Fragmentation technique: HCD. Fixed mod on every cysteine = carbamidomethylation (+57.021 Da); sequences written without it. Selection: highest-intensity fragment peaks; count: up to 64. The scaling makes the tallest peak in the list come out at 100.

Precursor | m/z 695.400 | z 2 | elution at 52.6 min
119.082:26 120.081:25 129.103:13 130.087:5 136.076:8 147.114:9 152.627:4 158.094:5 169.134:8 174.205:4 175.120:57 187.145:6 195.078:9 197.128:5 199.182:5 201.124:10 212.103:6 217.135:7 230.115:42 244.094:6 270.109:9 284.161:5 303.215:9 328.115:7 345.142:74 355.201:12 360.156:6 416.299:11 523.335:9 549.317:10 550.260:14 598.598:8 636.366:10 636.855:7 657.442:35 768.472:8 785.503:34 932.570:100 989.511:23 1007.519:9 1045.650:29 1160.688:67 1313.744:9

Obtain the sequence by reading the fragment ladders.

For the precursor at m/z 695.400 in charge state 2+, the neutral mass is 1388.785 Da.

The y ladder begins at 19.018 (water plus a proton) and is read from the C-terminus:
y1 175.120: +156.102 = R
y2 303.215: +128.095 = K
y3 416.299: +113.084 = L/I
y5 657.442: +241.143 = a gap that fits L/I + Q (order open)
y6 785.503: +128.061 = Q
y7 932.570: +147.067 = F
y8 1045.650: +113.080 = L/I
y9 1160.688: +115.038 = D
From the final y ion to the whole peptide (MH+): 229.10 = a gap that fits Q + T (order open)

b ions in order from the N-terminus, measured from a proton (1.007):
b2 230.115: +229.108 = a gap that fits Q + T (order open)
b3 345.142: +115.027 = D

Sequence with mass gaps: <229.108>DLFQ<241.143>LKR. Leu and Ile weigh the same, so both are written L.

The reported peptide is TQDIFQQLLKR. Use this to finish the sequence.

The gap of 229.108 is TQ, calculated 229.106.
The gap of 241.143 is QL, calculated 241.143.
Whole peptide: calculated 1388.778 Da, measured 1388.785.

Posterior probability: 99%
Peak assignments:
120.08: imm F
158.09: y1-NH3
175.12: y1
212.10: b2-H2O
230.12: b2
244.09: internal QD
303.22: y2
328.12: b3-NH3
345.14: b3
416.30: y3
523.34: y8++
636.37: y10-NH3++
657.44: y5
768.47: y6-NH3
785.50: y6
932.57: y7
1045.65: y8
1160.69: y9